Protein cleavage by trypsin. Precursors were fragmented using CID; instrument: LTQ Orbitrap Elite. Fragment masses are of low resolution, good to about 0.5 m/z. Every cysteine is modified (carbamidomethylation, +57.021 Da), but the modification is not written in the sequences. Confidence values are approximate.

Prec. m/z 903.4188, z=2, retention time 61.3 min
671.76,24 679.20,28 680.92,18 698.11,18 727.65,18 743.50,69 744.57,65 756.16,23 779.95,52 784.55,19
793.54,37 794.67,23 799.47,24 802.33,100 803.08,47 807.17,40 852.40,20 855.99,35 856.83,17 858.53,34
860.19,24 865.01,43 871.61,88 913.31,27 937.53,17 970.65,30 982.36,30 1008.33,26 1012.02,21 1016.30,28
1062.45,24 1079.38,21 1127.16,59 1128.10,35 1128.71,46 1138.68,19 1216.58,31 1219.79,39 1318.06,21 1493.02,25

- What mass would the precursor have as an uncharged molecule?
  1804.823 Da, the result of (m/z minus 1.00728) times 2.

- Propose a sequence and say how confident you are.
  {"MAPFTMTIDAHTNGNGK": "99%"}

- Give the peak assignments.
  b6 679.20; y15 2+ 802.33; y9 913.31; b9 1008.33; b10 1079.38; y11 1127.16; y11 isotope 1128.10; b11 1216.58